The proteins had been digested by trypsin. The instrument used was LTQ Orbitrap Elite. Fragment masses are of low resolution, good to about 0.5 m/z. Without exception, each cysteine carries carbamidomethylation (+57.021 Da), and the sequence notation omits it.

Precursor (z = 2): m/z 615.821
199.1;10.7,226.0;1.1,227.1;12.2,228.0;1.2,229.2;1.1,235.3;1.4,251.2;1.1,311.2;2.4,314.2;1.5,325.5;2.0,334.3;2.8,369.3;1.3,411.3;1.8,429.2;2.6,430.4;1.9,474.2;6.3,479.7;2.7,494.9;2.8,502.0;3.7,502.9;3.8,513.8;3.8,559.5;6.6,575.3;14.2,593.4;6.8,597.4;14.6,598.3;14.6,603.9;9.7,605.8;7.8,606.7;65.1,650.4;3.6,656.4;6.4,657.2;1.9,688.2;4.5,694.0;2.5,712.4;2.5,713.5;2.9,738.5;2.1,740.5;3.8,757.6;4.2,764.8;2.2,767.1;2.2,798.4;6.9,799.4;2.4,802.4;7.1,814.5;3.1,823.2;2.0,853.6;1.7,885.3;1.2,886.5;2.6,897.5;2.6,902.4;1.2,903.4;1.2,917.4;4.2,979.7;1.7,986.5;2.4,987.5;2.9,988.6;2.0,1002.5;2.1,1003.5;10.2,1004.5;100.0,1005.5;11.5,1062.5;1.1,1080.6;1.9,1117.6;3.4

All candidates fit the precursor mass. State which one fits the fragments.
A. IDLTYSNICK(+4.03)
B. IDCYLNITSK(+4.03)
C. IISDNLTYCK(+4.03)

The answer is C. How many b and y ions match? 8 for A, 6 for B and 16 for C.

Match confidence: 99%
Peak identities:
311.2,y(2)
474.2,y(3)
575.3,y(4)
802.4,y(6)
917.4,y(7)
1004.5,y(8)
502.9,y(8)^2
1117.6,y(9)
227.1,b(2)
314.2,b(3)
429.2,b(4)
656.4,b(6)
986.5,y(8)-H2O
987.5,y(8)-NH3
411.3,b(4)-H2O
1062.5,b(9)-H2O
199.1,a(2)
606.7,precursor-H2O^2
657.2,b(6) isotope
988.6,y(8)-NH3 isotope
1005.5,y(8) isotope